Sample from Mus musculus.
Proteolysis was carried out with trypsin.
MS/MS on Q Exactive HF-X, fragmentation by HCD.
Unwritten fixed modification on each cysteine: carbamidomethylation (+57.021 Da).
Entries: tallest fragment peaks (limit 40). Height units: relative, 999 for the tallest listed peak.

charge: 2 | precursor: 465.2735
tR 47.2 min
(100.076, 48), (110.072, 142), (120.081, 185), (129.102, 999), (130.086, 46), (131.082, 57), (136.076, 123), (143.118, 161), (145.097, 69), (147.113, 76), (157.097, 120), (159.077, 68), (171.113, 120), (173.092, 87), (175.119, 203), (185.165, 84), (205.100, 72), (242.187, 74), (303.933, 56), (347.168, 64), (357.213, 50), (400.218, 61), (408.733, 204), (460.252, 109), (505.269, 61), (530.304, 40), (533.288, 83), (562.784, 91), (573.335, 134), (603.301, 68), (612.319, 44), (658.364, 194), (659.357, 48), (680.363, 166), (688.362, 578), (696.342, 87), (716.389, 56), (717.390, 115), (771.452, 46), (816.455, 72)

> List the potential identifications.
IKDILGDR
ID confidence: high

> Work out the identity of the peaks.
y1 at 175.119, b2 at 242.187, y3 at 347.168, b3 at 357.213, y7-17^2 at 400.218, y7^2 at 408.733, y4 at 460.252, y5 at 573.335, y6 at 688.362, y7 at 816.455

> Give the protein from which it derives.
Amine oxidase [flavin-containing] B (Maob, Q8BW75), residues 221 to 228.

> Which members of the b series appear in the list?
b2 and b3.

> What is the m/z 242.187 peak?
m/z 242.187 is assigned as b2, that is, the first 2 residues (IK), charge 1+.